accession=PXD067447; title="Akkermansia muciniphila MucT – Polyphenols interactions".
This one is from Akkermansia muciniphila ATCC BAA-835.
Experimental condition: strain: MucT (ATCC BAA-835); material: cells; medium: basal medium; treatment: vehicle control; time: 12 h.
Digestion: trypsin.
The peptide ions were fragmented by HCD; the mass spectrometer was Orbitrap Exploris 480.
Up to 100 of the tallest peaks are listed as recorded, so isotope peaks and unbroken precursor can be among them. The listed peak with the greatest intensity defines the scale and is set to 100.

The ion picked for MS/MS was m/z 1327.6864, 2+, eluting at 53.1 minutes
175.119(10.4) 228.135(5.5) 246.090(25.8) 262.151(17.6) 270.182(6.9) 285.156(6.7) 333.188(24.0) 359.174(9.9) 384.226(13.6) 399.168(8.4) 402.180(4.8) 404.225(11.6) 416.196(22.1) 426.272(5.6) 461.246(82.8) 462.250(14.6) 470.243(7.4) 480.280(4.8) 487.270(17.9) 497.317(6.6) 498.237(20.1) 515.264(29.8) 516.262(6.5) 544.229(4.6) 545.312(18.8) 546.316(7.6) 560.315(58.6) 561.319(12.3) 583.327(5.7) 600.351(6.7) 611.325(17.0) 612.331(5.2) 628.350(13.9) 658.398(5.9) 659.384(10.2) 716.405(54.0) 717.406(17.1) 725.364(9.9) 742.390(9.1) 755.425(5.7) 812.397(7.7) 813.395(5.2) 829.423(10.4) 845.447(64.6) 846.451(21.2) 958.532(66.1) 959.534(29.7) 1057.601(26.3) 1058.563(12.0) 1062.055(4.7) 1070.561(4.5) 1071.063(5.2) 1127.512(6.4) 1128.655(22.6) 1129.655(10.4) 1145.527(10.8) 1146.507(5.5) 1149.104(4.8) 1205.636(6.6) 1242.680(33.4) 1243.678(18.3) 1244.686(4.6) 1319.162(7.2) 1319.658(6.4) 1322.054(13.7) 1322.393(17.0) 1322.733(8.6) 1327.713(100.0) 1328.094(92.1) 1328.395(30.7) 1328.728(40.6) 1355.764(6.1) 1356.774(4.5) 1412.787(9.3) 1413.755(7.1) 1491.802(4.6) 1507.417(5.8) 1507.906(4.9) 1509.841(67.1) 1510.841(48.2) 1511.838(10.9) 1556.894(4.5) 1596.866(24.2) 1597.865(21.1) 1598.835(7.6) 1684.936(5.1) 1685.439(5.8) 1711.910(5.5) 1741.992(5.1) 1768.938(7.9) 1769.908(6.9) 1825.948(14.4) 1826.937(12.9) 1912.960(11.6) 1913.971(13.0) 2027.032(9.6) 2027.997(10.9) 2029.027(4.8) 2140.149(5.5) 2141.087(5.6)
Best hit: MNIGVLNSGGDSPGLNAVIEGVVGAASR
Confidence: 98%
Close rivals: -
Calculated monoisotopic mass: 2653.3494 Da
Error: +3.3 ppm
Intensity explained: 68%
Protein: ATP-dependent 6-phosphofructokinase (pfkA, B2UL30)
Measured neutral mass: 2653.358 Da
Order not shown by the fragments: M1-N2, N16-A17
Peak annotations:
175.119 → y1
228.135 → int. NI
246.090 → b2
262.151 → y2
270.182 → int. IGV
285.156 → int. NIG
333.188 → y3
359.174 → b3
384.226 → int. NIGV
399.168 → b4-NH3
404.225 → y4
416.196 → b4
461.246 → y5
462.250 → y5 isotope
487.270 → a5
498.237 → b5-NH3
515.264 → b5
560.315 → y6
561.319 → y6 isotope
600.351 → a6
611.325 → b6-NH3
612.331 → b6-NH3 isotope
628.350 → b6
659.384 → y7
716.405 → y8
717.406 → y8 isotope
725.364 → b7-NH3
742.390 → b7
755.425 → y16++
812.397 → b8-NH3
813.395 → b8-NH3 isotope
829.423 → b8
845.447 → y9
846.451 → y9 isotope
958.532 → y10
959.534 → y10 isotope
1057.601 → y11
1070.561 → y23++
1071.063 → y23++ isotope
1127.512 → b12-H2O
1145.527 → b12
1242.680 → y13
1243.678 → y13 isotope
1244.686 → y13 2nd isotope
1319.162 → prec-NH3++
1319.658 → prec-NH3++ isotope
1355.764 → y14
1356.774 → y14 isotope
1412.787 → y15
1509.841 → y16
1510.841 → y16 isotope
1511.838 → y16 2nd isotope
1596.866 → y17
1597.865 → y17 isotope
1711.910 → y18
1825.948 → y20
1826.937 → y20 isotope
1912.960 → y21
1913.971 → y21 isotope
2027.032 → y22